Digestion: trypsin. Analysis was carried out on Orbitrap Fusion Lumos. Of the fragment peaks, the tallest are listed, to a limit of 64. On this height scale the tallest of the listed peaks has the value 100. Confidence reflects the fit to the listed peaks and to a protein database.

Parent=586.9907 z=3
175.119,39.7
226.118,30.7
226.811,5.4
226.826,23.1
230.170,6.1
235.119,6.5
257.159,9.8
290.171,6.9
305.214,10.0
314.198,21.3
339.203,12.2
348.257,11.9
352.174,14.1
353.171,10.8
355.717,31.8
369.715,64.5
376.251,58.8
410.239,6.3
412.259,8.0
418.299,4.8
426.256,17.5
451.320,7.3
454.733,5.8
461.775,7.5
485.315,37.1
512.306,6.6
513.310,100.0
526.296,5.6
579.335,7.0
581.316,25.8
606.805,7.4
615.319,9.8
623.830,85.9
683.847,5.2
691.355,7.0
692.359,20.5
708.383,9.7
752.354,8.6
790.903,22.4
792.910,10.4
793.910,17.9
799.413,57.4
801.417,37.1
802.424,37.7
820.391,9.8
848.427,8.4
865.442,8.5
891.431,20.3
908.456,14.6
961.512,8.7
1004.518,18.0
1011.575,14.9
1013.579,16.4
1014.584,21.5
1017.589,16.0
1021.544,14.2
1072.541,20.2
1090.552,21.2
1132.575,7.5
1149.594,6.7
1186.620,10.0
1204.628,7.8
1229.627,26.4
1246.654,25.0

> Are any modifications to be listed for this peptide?
Yes. To be listed: a TMTpro tag on the N-terminus.

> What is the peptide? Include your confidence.
[TMTpro]-AHPQLAEEFTRR (very strong, 99%)

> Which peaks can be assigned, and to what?
175.119  y1
226.118  PQ internal
235.119  HP internal
257.159  b2++
290.171  y4++
305.214  cleaved tag
339.203  PQL internal
348.257  a1
369.715  b4++
376.251  b1
410.239  PQLA internal
426.256  b5++
454.733  y7++
461.775  b6++
485.315  a2
513.310  b2
526.296  b7++
579.335  y4
581.316  parent-NH3+++
615.319  y10-NH3++
623.830  y10++
683.847  y11-NH3++
691.355  y5-NH3
692.359  y11++
708.383  y5
820.391  y6-NH3
891.431  y7-NH3
908.456  y7
1004.518  y8-NH3
1021.544  y8
1132.575  y9-NH3
1149.594  y9
1229.627  y10-NH3
1246.654  y10

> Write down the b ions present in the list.
b1, b2, b4, b5, b6 and b7.

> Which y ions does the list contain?
y1, y4, y5, y7, y8, y9, y10 and y11.